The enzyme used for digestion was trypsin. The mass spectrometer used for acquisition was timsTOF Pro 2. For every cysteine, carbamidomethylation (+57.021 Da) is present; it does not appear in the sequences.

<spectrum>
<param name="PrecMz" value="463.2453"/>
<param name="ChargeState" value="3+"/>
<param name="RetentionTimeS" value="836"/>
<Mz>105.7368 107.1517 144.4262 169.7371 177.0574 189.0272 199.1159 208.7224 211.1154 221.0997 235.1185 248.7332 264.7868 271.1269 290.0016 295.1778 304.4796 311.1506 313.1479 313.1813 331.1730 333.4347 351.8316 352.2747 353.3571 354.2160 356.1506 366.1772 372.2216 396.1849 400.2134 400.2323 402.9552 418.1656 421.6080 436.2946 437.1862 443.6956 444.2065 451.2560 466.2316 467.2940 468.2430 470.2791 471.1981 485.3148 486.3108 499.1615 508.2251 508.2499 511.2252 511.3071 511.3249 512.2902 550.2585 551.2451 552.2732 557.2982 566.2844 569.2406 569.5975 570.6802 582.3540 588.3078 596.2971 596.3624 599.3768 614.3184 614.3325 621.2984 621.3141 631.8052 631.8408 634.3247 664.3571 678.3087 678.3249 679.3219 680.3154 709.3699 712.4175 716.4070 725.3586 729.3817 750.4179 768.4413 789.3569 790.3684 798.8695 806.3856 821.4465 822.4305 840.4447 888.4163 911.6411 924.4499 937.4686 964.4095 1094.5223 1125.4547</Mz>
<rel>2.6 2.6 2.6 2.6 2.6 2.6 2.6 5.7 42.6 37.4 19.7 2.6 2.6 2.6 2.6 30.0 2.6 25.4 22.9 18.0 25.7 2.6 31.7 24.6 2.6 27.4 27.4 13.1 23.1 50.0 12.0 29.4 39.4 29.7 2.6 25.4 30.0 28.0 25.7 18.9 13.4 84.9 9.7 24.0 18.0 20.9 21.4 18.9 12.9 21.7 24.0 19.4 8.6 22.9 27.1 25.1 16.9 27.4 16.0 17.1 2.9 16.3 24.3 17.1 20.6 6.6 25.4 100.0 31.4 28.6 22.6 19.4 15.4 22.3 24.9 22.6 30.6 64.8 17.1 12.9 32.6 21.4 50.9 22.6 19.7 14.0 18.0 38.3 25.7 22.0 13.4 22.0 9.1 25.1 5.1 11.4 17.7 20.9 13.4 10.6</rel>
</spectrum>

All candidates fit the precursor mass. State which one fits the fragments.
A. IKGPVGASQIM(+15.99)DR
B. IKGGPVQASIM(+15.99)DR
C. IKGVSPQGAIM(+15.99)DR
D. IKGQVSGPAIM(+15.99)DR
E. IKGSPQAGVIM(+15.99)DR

C, namely IKGVSPQGAIM(+15.99)DR.

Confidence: 98%
Peak labels: y5^2 (311.1506), y3 (437.1862), b5-H2O (467.2940), b5 (485.3148), y4 (550.2585), b6 (582.3540), y5 (621.2984), y6 (678.3249), b8-NH3 (750.4179), y7-NH3 (789.3569), y7 (806.3856), b9-NH3 (821.4465)